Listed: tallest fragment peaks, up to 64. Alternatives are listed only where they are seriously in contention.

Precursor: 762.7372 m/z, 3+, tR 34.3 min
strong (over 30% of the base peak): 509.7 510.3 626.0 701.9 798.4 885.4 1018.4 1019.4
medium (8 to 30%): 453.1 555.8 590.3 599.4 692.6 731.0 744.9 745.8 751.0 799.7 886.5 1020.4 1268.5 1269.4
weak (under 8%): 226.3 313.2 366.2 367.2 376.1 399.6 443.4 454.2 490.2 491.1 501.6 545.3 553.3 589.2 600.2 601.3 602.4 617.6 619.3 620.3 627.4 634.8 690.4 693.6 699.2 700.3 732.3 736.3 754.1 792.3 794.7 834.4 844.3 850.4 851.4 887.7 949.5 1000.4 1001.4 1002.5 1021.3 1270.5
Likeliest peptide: (+229.16)-NAGQVVSPQSAPAC(+57.02)AENK(+229.16) (confidence 99%)
Modified residues: a TMT 6/10/11-plex tag on the N-terminus, carbamidomethylation on C14 and a TMT 6/10/11-plex tag on K18; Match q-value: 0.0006; Organism: Mus musculus; Order not fixed by the main ion series: N1-V5, P8-Q9, P12-A13, N17-K18
Peak identities: 626.0: b11-H2O++, 1018.4: y7, 1019.4: y7 iso1, 509.7: y7++, 885.4: b7, 798.4: b6, 886.5: b7 iso1, 1268.5: b11, 1269.4: b11 iso1, 744.9: y12++, 590.3: b10-H2O++, 599.4: b10++, 555.8: b9++, 690.4: y4, 699.2: b5, 490.2: y2, 619.3: y3, 634.8: b11++, 1000.4: y7-H2O, 545.3: y8++, 850.4: y5, 834.4: b15++, 620.3: y3 iso1, 851.4: y5 iso1

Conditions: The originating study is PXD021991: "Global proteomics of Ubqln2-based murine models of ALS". The study's record names Homo sapiens and Mus musculus. Sample details: material: hippocampus; tmt channels: Ubqln2 knockout and wild type littermates mixed; method: TMT10-plex SPS-MS3, Orbitrap Fusion; fraction: 1. Proteolytic enzyme: trypsin. Spectra were acquired by CID fragmentation. MS2 resolution: low (0.5 m/z tolerance).